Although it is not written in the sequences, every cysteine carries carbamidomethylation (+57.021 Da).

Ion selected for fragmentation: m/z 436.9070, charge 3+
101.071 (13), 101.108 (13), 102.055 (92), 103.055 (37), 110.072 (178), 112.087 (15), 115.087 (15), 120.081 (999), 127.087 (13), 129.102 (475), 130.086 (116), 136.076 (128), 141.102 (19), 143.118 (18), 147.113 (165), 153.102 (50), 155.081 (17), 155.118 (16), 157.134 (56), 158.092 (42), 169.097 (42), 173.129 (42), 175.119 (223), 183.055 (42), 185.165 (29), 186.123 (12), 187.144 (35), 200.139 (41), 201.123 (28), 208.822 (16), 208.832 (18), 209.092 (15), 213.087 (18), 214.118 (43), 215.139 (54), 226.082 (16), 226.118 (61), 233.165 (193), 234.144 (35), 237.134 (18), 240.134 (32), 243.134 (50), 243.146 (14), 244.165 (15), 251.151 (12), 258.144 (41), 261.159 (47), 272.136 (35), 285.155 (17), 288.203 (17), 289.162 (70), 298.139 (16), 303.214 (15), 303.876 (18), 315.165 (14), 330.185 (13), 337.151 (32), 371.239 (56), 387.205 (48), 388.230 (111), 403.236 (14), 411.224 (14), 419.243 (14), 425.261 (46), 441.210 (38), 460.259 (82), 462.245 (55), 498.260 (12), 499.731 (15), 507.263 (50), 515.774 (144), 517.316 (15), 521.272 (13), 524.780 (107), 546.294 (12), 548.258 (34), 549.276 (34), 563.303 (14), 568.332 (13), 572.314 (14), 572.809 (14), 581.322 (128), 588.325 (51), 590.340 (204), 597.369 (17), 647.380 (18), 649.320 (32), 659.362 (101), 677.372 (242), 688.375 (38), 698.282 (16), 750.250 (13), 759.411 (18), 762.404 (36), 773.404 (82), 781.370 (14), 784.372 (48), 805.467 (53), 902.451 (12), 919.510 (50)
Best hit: FLENKSPW[Trp->Kynurenin]RK 0.90
Molecular formula: C60H93N17O16
Share of listed intensity explained: 56%
Cleavages seen: 8 of 9
From protein: NADH dehydrogenase [ubiquinone] 1 beta subcomplex subunit 6 (NDUFB6, O95139)
Protein positions: 50-59
Species: Homo sapiens
Order not fixed by the main ion series: P7-W8
Peak identities:
ion	m/z
imm(F)	120.081
y1-H2O	129.102
y5	677.372
y4	590.340
a2	233.165
y1	147.113
y8-H2O^2	515.774
y9^2	581.322
y1-NH3	130.086
y8^2	524.780
y5-H2O	659.362
imm(E)	102.055
y7^2	460.259
internal-LE-CO	215.139
y6	805.467
internal-LE	243.134
y7	919.510
b2	261.159
imm(R-NH3)	112.087
y2	303.214
b2-H2O	243.146
y9-H2O^2	572.314
y6^2	403.236
y5-H2O^2	330.185
imm(K)	101.108

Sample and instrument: This sample is of Homo sapiens origin. Experimental condition: material: right atrium biopsy; clinical group: mitral valve regurgitation; fraction: 6. The peptides result from digestion with trypsin. Precursors were fragmented using HCD; instrument: Q Exactive.